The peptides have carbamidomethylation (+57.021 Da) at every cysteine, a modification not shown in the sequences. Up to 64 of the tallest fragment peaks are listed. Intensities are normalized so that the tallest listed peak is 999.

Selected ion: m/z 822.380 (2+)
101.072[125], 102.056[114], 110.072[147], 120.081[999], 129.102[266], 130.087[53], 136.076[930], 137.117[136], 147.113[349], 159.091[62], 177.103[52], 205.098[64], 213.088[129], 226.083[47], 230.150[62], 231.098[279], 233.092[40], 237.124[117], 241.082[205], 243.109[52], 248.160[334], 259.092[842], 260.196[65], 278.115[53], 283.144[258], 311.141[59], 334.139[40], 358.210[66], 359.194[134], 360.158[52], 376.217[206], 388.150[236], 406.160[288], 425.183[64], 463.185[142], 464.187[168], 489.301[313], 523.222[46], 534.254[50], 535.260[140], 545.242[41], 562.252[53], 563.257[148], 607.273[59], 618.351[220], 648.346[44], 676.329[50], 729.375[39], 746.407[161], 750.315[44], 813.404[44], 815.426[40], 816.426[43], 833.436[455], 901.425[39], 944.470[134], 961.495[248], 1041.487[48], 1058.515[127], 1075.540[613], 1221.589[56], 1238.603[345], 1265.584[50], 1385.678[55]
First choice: EEFYNQSQELQTK (confidence 99%)
Modifications: none | Formula: C71H106N18O27 | Calculated mass: 1642.7475 Da | Source protein: Hamartin (TSC1, Q92574) | Position in protein: 787-799 | Precursor neutral mass: 1642.745 Da | Stretches of unproven order: none
Labelled peaks:
101.072  imm. Q
102.056  a1
120.081  imm. F
129.102  y1-H2O
130.087  y1-NH3
136.076  imm. Y
147.113  y1
230.150  y2-H2O
231.098  a2
241.082  b2-H2O
243.109  int(NQ)
248.160  y2
259.092  b2
278.115  int(YN)
283.144  int(FY-CO)
311.141  int(FY)
358.210  y3-H2O
359.194  y3-NH3
376.217  y3
388.150  b3-H2O
406.160  b3
425.183  int(FYN)
489.301  y4
618.351  y5
729.375  y6-NH3
746.407  y6
815.426  y7-H2O
833.436  y7
944.470  y8-NH3
961.495  y8
1058.515  y9-NH3
1075.540  y9
1221.589  y10-NH3
1238.603  y10
1385.678  y11

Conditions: Source organism: Homo sapiens. Conditions of this sample: material: formalin-fixed paraffin-embedded tumor tissue; clinical group: diffuse large B-cell lymphoma; mixed: patient tumor and super-SILAC cell line standard; extract: tryptic peptides, strong anion exchange fractionation. The proteins had been digested by trypsin. Which fragmentation method? HCD.